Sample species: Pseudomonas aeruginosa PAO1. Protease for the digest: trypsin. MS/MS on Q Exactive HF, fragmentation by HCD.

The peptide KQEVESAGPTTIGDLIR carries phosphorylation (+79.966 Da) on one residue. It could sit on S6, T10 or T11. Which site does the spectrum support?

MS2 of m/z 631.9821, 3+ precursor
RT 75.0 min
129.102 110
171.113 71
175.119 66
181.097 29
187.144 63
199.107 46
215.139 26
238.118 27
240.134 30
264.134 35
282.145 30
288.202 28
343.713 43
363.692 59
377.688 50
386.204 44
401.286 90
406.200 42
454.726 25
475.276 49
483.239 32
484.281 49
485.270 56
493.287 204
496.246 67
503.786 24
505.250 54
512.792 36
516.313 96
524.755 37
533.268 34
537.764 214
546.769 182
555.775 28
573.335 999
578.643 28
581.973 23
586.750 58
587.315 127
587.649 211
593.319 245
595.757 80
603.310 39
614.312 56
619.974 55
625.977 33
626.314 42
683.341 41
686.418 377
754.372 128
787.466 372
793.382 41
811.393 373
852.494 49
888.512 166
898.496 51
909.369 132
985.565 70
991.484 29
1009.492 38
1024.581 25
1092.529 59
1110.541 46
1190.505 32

The modification is assigned to S6: KQEVES[+79.9663]AGPTTIGDLIR. It is S6, and not T10, that fits y9^2 at 493.287, y8 at 888.512 and b8 at 909.369. Ion(s) y9^2 at 493.287, y7 at 787.466 and y8 at 888.512: match for S6, no match for T11.

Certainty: 0.99
Ions assigned: {"573.335": "y5", "686.418": "y6", "811.393": "b8-H3PO4", "787.466": "y7", "493.287": "y9^2", "888.512": "y8", "909.369": "b8", "754.372": "b7-H3PO4", "516.313": "y4", "401.286": "y3", "595.757": "b11-H2O^2", "171.113": "internal IG", "985.565": "y9", "175.119": "y1", "187.144": "internal TI-CO", "485.270": "b4", "614.312": "b5", "505.250": "b10-H3PO4^2", "377.688": "b7-H3PO4^2", "484.281": "y9-H2O^2", "199.107": "internal PT", "1110.541": "b11-H3PO4", "386.204": "b3", "343.713": "y6^2", "626.314": "parent-H2O^3+i", "406.200": "b8-H3PO4^2", "683.341": "b6-H3PO4", "1009.492": "b10-H3PO4", "512.792": "y10-H2O^2", "625.977": "parent-H2O^3", "1190.505": "b11-H2O", "240.134": "b2-NH3", "181.097": "internal PT-H2O", "555.775": "b11-H3PO4^2", "288.202": "y2", "215.139": "internal TI", "1024.581": "y10-H2O", "454.726": "b9-H3PO4^2"}